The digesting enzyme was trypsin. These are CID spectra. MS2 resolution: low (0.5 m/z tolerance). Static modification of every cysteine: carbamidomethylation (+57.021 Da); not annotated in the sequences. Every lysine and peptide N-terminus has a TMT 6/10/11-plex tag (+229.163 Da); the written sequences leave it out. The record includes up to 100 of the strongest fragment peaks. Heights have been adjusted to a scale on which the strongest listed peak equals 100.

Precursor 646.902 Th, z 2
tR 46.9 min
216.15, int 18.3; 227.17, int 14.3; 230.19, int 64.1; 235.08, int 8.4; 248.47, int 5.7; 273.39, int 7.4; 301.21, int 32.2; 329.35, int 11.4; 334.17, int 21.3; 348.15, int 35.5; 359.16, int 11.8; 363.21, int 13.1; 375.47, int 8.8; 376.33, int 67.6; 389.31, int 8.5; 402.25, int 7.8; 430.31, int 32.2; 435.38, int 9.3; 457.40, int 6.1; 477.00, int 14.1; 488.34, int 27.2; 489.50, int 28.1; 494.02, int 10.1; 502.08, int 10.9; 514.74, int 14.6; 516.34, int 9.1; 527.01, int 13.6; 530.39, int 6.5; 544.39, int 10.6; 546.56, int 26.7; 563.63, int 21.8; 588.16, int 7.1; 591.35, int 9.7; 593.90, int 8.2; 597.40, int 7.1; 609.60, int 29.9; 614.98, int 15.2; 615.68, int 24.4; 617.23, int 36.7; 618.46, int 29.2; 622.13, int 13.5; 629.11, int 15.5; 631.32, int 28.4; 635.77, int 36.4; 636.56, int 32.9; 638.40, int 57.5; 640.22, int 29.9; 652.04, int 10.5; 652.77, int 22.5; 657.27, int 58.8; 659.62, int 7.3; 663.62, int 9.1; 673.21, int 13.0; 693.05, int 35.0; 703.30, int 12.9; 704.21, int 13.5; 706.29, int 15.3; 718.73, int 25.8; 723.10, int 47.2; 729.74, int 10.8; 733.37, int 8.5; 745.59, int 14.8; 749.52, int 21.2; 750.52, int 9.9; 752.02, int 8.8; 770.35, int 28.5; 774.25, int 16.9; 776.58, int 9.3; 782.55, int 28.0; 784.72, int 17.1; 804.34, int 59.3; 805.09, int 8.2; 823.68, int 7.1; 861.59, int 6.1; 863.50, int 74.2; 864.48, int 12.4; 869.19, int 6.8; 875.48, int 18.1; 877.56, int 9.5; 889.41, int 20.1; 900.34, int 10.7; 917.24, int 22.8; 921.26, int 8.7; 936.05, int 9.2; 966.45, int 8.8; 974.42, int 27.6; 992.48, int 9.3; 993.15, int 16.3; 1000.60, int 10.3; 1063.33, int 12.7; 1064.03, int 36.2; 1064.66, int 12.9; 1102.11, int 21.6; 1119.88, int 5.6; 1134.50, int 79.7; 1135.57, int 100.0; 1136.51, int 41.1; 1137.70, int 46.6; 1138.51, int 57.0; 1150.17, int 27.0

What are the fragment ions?
ion	m/z
a1	273.39
b1	301.21
y4(2+)	375.47
y1	376.33
a2	402.25
b2	430.31
y2	489.50
a3	516.34
b3	544.39
b4	657.27
y4	749.52
y4 iso1	750.52
b5	804.34
y5	863.50
y5 iso1	864.48
y6	992.48

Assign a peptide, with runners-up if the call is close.
AENLFLK - fairly confident, 95%

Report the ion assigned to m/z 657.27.
Ion b4 is the peak at m/z 657.27: the first 4 residues (AENL), charge 1+.

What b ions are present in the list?
b1, b2, b3, b4 and b5.

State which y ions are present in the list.
y1, y2, y4, y5 and y6.

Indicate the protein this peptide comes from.
Kinesin-like protein KIF15 (Kif15, Q6P9L6, Mus musculus), residues 1375 to 1381.